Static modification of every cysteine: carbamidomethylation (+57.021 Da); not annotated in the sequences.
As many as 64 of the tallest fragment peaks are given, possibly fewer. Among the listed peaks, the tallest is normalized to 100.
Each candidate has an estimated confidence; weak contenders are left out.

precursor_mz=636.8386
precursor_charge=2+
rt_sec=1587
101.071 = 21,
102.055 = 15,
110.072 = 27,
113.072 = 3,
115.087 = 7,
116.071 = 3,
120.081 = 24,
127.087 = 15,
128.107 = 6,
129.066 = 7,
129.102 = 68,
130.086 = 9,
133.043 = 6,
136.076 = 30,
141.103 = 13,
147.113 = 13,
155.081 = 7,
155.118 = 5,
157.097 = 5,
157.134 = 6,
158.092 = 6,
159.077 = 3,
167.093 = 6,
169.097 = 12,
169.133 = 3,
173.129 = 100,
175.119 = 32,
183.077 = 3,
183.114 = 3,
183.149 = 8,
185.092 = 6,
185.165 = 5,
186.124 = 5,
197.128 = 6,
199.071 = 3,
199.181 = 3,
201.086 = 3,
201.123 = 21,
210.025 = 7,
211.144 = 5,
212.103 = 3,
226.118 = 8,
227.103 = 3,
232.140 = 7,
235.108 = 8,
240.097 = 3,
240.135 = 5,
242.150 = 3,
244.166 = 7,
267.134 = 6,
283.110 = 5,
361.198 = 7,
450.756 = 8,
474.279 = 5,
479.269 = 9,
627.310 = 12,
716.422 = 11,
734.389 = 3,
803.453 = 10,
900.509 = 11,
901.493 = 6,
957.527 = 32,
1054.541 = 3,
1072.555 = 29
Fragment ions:
y1 +R: 175.12
y2 +W: 361.20
y5 +RKA: 716.42
y6 +S: 803.45
y7 +P: 900.51
y7^2+: 450.76
y8 +G: 957.53
y8^2+: 479.27
y9 +D: 1072.56
b2 +TV: 201.12
y1-NH3: 158.09
y9-H2O: 1054.54
b2-H2O: 183.11
a2: 173.13
Peptide: TVDGPSRKAWR
Confidence in the match: probable, 90%
Modified residues: none
Molecular formula: C55H89N19O16
Matched intensity: 38%
Backbone bonds with an ion: 7 of 10
Source protein: Glyceraldehyde-3-phosphate dehydrogenase, testis-specific (GAPDHS, O14556)
Residues: 259-269
Measured neutral mass: 1271.663 Da

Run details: Organism: Homo sapiens. The study maps proteome changes in primary human peripheral blood mononuclear cells after inflammatory stimulation and after additional treatment with the anti-inflammatory drug dexamethasone. This dataset holds only the cytoplasmic protein fractions of stimulated, dexamethasone-treated cells from three donors, each measured in several runs. Sample details: material: peripheral blood mononuclear cells; treatment: inflammatory stimulation plus dexamethasone; extract: cytoplasmic proteins. Proteins were cut into peptides with trypsin. Fragmented using HCD.